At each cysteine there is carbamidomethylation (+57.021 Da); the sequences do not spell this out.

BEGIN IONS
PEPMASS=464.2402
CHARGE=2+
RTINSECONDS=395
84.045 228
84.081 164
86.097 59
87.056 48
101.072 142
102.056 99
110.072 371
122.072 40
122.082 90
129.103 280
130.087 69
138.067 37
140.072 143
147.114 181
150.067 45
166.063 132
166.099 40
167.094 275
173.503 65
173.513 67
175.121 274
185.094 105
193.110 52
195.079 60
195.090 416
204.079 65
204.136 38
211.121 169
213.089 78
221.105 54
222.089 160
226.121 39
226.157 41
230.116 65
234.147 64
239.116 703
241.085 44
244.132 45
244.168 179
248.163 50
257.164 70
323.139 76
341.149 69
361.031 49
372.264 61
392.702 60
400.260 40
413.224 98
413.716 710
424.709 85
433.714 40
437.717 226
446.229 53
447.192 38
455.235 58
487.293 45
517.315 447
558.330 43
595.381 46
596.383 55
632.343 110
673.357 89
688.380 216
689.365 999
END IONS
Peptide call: THGN(+0.98)SGVVR (almost certain, 99%)
Theoretical neutral mass: 926.4570 Da | Error: +9.5 ppm | Bonds covered: 5 of 8 | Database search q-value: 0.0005 | Residues whose order the peaks leave open: S5-V8
Fragment ions:
- y1, 175.12
- y5, 517.32
- y6, 632.34
- y7, 689.37
- y8++, 413.72
- b2, 239.12
- y2-NH3, 257.16
- b2-H2O, 221.11
- a2, 211.12
- prec-H2O++, 455.24
- internal HG-CO, 167.09
- internal HG, 195.09
- internal SGV-H2O, 226.12
- internal SGV, 244.13
- imm(H), 110.07

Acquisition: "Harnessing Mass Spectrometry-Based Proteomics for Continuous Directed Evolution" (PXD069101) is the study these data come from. Biological source: Saccharomyces cerevisiae. Protease used: trypsin. Note that fragmentation was by HCD.